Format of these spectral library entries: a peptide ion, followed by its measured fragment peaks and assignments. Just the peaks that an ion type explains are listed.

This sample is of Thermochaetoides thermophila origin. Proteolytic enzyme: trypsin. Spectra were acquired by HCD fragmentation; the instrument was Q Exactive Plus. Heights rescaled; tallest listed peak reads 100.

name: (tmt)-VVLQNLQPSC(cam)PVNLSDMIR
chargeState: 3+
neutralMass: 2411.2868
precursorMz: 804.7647
moz: [133.0424,175.1185,230.1694,327.1110,329.2376,345.1210,419.2432,428.3057,541.3897,602.7924,621.3007,669.4480,694.8340,734.3831,755.4949,783.4913,848.4260,868.5797,896.5751,947.4880,996.6423,1024.6326,1044.5476,1204.5760,1291.6056,1388.6630]
relInt: [8,10,32,14,9,6,15,32,46,7,12,51,6,9,6,95,21,9,35,8,7,46,69,12,13,100]
ion: ["C(cam) immonium","y1","intact tag","internal PSC(cam)-H2O","b1","internal PSC(cam)","y3","b2","b3","y10++","y5","b4","y12++","y6","a5","b5","y7","a6","b6","y8","a7","b7","y9","y10","y11","y12"]
Conf.: 99%